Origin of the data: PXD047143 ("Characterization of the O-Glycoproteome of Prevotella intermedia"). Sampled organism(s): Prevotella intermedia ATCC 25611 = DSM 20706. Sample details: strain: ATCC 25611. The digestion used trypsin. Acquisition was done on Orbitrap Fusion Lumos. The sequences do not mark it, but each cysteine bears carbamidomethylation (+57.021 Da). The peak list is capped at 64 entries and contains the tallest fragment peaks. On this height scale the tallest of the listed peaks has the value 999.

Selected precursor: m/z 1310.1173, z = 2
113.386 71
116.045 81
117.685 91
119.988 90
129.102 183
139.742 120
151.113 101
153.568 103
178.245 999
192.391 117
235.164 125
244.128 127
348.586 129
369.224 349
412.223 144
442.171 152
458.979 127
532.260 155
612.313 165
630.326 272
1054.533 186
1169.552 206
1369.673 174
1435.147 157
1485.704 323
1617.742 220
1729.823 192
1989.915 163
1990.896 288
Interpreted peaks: y3 +PPR (369.224); y8 (1054.533); y9 +D (1169.552); y11 +TV (1369.673); b5 (630.326); b5-H2O (612.313)
Proposed peptide: WTDKVMELMDTVDEWIQEPPR with an M+1 precursor, 0.90
Explained intensity: 24% | Bond coverage: 5 of 20 | Observed mass: 2618.220 Da (M+1 peak)